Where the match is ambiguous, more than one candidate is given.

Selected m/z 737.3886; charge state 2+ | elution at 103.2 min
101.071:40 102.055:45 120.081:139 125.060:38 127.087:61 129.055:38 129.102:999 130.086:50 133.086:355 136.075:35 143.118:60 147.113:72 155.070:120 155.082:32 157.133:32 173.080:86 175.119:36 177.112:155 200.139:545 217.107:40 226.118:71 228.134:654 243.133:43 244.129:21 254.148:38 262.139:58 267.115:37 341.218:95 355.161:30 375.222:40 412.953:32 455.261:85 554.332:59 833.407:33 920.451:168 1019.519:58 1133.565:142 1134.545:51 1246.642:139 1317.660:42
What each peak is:
a1 129.102
y1-NH3 130.086
y1 147.113
a2 200.139
b2 228.134
y2-H2O 244.129
y2 262.139
b3 341.218
y3 375.222
b4 455.261
b5 554.332
y8 920.451
y9 1019.519
y10 1133.565
y11 1246.642
Likeliest peptide: [Carbamidomethyl]-VALNVSC[Carbamidomethyl]ANLLDK (medium)

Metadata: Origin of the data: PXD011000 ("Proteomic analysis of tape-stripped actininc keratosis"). The sample was prepared from Homo sapiens. Conditions of this sample: material: skin stratum corneum (tape strip); clinical group: normal skin. Protease: trypsin. Spectra were acquired by HCD fragmentation; the instrument was Q Exactive.